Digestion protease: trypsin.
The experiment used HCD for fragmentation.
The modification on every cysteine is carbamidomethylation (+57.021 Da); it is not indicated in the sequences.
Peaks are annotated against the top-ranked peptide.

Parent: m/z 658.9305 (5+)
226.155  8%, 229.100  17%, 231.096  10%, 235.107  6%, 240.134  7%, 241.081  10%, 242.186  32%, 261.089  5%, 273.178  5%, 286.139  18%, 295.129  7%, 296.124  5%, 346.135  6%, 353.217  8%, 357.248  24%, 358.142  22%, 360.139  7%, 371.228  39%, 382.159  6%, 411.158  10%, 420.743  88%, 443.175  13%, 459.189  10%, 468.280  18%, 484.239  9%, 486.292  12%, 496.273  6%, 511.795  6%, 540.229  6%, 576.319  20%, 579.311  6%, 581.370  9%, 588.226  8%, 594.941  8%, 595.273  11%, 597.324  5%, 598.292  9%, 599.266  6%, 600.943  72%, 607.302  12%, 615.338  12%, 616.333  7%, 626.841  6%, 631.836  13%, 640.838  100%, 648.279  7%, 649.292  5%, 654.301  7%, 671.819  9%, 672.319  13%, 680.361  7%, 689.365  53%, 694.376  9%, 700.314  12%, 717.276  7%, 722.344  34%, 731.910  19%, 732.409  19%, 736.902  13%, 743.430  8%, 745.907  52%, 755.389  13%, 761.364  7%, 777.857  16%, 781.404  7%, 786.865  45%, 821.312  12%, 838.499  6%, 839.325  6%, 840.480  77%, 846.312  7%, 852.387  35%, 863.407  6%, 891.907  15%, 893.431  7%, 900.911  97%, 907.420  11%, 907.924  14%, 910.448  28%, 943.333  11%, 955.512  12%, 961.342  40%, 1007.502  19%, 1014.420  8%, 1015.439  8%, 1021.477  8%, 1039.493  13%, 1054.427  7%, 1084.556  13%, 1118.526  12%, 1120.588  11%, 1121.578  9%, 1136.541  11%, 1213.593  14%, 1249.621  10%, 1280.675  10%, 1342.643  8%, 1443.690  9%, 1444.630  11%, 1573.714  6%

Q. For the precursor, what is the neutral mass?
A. With 1.00728 as the proton mass, (m/z − 1.00728) × 5 = 3289.616 Da.

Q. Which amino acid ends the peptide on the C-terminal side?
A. Lysine, i.e. K.

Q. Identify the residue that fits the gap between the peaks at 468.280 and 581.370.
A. Spacing 113.090 -> leucine or isoleucine (L/I), residue mass 113.084.

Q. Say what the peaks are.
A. 226.155 = PK internal, 229.100 = PM internal, 231.096 = ET internal, 242.186 = b2, 261.089 = ME internal, 353.217 = b3-H2O, 357.248 = y3, 358.142 = PME internal, 360.139 = ETE internal, 371.228 = b3, 420.743 = y7++, 443.175 = EPSE internal, 459.189 = PMET internal, 468.280 = b4, 484.239 = PKEE internal, 486.292 = y4, 511.795 = b9++, 540.229 = PSEEP internal, 576.319 = b10++, 581.370 = b5, 597.324 = y5-H2O, 598.292 = y10-H2O++, 600.943 = y15+++, 607.302 = y10++, 615.338 = y5, 631.836 = b11-H2O++, 640.838 = b11++, 671.819 = y11++, 672.319 = y11++ iso1, 680.361 = b12-H2O++, 689.365 = b12++, 694.376 = PKEEPI internal, 717.276 = PMETEE internal, 722.344 = y12++, 736.902 = b13-H2O++, 743.430 = y6, 745.907 = b13++, 777.857 = y13-H2O++, 786.865 = y13++, 838.499 = b7, 840.480 = y7, 852.387 = y14++, 891.907 = y15-H2O++, 900.911 = y15++, 955.512 = y8, 1084.556 = y9, 1213.593 = y10, 1280.675 = b11, 1342.643 = y11, 1443.690 = y12

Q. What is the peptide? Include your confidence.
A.
#1 IKEPIKEPSEEPLPMETEEEDPKEEPIK | 99%

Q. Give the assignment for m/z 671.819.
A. What appears at m/z 671.819 is y11++, namely the last 11 residues (EEEDPKEEPIK), charge 2+.

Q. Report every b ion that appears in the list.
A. b2, b3, b4, b5, b7, b9, b10, b11, b12 and b13.